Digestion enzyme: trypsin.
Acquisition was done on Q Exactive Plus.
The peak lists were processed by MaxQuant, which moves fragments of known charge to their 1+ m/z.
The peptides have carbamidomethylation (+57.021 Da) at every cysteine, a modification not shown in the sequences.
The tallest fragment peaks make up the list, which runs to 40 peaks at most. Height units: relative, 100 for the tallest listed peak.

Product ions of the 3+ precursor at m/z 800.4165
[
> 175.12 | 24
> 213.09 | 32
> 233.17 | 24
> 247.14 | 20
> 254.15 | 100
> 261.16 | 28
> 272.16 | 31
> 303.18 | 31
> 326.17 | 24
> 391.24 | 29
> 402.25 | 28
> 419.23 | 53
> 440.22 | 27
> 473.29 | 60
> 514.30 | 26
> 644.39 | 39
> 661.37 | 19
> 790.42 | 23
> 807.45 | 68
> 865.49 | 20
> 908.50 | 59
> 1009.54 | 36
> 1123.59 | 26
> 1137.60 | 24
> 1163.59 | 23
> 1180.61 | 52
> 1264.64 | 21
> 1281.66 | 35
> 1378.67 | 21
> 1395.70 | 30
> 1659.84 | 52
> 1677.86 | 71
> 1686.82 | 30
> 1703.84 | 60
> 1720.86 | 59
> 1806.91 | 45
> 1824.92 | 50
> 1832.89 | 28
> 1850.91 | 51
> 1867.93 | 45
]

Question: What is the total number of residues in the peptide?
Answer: It contains 21 residues.

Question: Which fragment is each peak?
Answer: 175.12 is y1 +R | 303.18 is y2 +Q | 402.25 is y3 +V | 473.29 is y4 +A | 644.39 is y5 +K[Carbamyl] | 807.45 is y6 +Y | 908.50 is y7 +T | 1009.54 is y8 +T | 1123.59 is y9 +N | 1180.61 is y10 +G | 1281.66 is y11 +T | 1395.70 is y12 +N | 1720.86 is y15 +PDL | 1867.93 is y16 +F | 272.16 is b3 +ATV | 419.23 is b4 +F | 790.42 is y6-NH3 | 1163.59 is y10-NH3 | 1264.64 is y11-NH3 | 1378.67 is y12-NH3 | 1703.84 is y15-NH3 | 1850.91 is y16-NH3 | 254.15 is b3-H2O | 514.30 is b5-H2O | 661.37 is b6-H2O | 391.24 is a4 | 213.09 is internal PD | 233.17 is internal FI-CO | 247.14 is internal VF | 261.16 is internal FI | 326.17 is internal PDL | 440.22 is internal PDLN

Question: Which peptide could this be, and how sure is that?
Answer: ATVFIFPDLNTGNTTYK[Carbamyl]AVQR [fairly high, 90%]

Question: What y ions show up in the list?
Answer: y1, y2, y3, y4, y5, y6, y7, y8, y9, y10, y11, y12, y15 and y16.